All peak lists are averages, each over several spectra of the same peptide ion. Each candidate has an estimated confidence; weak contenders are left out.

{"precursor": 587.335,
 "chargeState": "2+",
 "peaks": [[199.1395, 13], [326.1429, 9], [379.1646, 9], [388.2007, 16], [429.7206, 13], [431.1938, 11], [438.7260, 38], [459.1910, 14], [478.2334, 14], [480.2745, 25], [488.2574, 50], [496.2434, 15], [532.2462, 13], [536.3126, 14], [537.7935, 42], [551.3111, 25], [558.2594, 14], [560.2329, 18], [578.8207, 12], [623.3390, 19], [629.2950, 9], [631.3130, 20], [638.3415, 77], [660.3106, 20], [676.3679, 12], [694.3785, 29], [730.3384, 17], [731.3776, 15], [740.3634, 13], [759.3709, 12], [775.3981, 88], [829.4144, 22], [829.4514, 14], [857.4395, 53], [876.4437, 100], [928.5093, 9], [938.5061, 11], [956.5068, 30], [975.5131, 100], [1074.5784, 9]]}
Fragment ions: 480.2745 y4, 551.3111 y5 +A, 638.3415 y6 +S, 775.3981 y7 +H, 388.2007 y7²⁺, 876.4437 y8 +T, 438.7260 y8²⁺, 975.5131 y9 +V, 488.2574 y9²⁺, 1074.5784 y10 +V, 537.7935 y10²⁺, 199.1395 b2 +VV, 536.3126 b5 +VTH, 623.3390 b6 +S, 694.3785 b7 +A, 857.4395 b8 +Y, 956.5068 b9 +V, 429.7206 y8-H2O²⁺, 676.3679 b7-H2O, 829.4514 a8, 928.5093 a9, 326.1429 int. THS, 459.1910 int. HSAY
Top candidate: VVVTHSAYVAK, probability 99%
Mods: none | Theoretical neutral mass: 1172.6554 Da

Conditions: Organism(s): Zea mays. The spectra were recorded with CID fragmentation.